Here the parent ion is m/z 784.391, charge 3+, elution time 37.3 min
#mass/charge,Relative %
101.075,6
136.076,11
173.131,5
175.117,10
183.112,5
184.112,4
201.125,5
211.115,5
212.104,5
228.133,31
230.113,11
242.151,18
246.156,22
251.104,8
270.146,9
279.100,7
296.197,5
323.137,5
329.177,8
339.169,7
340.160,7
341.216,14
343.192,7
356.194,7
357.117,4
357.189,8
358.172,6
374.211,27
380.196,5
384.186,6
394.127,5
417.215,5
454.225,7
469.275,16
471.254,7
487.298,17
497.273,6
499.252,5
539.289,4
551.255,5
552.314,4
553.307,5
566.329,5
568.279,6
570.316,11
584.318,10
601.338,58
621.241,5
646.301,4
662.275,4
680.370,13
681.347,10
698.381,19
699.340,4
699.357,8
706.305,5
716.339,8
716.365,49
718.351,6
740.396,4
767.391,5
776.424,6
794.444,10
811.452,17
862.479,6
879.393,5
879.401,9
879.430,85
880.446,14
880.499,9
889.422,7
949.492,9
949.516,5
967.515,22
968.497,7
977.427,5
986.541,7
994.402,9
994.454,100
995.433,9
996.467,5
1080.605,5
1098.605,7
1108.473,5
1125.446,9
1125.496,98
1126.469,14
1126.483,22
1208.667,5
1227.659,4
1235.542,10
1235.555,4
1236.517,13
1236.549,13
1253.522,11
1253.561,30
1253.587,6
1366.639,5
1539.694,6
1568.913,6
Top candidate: LNLQTQLSSLQMDYDNLQAR
Assignment confidence: 0.99
PTMs: none; Elemental formula: C99H163N29O35S; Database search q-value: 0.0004; Order not shown by the fragments: L1-N2
Peaks accounted for:
ion	m/z
imm(Y)	136.076
y(1)	175.117
internal QT-18	212.104
b(2)	228.133
internal QT	230.113
internal LQ	242.151
y(2)	246.156
internal QTQ-18	340.160
b(3)	341.216
internal NLQ	356.194
y(3)-17	357.189
internal QTQ	358.172
y(3)	374.211
b(4)	469.275
internal LQTQ	471.254
y(4)	487.298
b(5)-18	552.314
b(5)	570.316
y(5)-17	584.318
y(5)	601.338
b(6)-18	680.370
b(6)-17	681.347
b(6)	698.381
y(6)-17	699.340
y(6)	716.365
b(7)-17	794.444
b(7)	811.452
y(7)	879.430
b(9)-18	967.515
b(9)-17	968.497
y(8)-17	977.427
y(8)	994.454
b(10)-18	1080.605
b(10)	1098.605
y(9)-17	1108.473
y(9)	1125.496
b(11)-18	1208.667
y(10)-18	1235.542
y(10)-17	1236.517
y(10)-18 isotope	1236.549
y(10)	1253.561
y(11)	1366.639

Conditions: Source species: Taenia hydatigena. The proteins underwent trypsin digestion. The instrument in this experiment was TripleTOF 5600.